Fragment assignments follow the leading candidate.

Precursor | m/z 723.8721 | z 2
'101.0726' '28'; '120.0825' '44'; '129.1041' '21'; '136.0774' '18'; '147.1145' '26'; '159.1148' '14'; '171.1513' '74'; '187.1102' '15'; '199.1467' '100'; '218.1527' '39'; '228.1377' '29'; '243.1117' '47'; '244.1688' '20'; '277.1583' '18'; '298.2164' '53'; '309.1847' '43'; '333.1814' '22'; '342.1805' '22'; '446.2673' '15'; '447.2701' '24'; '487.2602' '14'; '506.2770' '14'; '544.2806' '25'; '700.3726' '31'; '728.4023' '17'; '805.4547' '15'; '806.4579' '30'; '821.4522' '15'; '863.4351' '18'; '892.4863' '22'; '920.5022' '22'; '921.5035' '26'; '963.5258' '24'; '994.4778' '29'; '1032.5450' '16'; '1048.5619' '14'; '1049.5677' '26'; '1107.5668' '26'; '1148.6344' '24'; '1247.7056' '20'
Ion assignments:
F immonium: 120.0825
y(1): 147.1145
y(2): 244.1688
y(4): 487.2602
y(6): 728.4023
Rank 1: TDFQNLLQENPK
Confidence: 90%
Modifications: none; Formula: C63H99N17O22; Calculated mass: 1445.7151 Da; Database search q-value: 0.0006; Neutral mass: 1445.730 Da

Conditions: Sample conditions: material: bacterial cells; medium: meat simulation medium; time: exponential growth phase. Digestion: trypsin. Spectra were acquired by HCD fragmentation; the instrument was Q Exactive HF-X.